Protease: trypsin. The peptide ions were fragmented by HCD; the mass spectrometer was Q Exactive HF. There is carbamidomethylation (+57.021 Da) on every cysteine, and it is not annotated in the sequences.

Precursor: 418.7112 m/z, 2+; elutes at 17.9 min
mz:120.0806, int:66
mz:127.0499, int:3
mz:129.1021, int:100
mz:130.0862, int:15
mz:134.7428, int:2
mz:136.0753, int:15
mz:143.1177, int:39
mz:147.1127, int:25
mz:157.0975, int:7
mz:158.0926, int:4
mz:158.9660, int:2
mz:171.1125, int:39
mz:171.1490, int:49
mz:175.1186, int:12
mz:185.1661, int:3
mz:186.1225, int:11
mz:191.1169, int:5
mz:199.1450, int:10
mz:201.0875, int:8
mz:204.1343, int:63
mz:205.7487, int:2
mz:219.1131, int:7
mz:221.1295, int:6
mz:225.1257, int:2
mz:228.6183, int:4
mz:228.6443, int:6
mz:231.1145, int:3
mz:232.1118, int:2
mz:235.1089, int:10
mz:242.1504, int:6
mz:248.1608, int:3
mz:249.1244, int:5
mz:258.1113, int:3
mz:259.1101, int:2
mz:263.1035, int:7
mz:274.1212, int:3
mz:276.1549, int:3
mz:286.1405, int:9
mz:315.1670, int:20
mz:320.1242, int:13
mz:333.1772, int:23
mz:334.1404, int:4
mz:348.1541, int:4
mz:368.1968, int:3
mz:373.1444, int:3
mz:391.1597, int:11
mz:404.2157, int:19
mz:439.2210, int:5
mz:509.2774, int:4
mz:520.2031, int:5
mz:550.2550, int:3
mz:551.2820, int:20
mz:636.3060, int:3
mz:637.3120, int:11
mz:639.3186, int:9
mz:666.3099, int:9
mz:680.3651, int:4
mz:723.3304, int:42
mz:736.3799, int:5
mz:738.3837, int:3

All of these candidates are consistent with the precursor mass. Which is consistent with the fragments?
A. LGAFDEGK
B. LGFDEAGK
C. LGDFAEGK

Answer: C, LGDFAEGK. Matching the b and y ions to the spectrum gives 7 for A, 6 for B and 9 for C.

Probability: 0.99
Assignments:
ion	m/z
y1 +K	147.1127
y2 +G	204.1343
y3 +E	333.1772
y4 +A	404.2157
y5 +F	551.2820
y6 +D	666.3099
y7 +G	723.3304
b2 +LG	171.1125
b3 +D	286.1405
y1-H2O	129.1021
y1-NH3	130.0862
y2-H2O	186.1225
y3-H2O	315.1670
a2	143.1177
int FA-CO	191.1169
int AE	201.0875
int FA	219.1131
int DF-CO	235.1089
int DF	263.1035
int GDF	320.1242
int DFA	334.1404
int FAE	348.1541
int GDFA	391.1597
imm. F	120.0806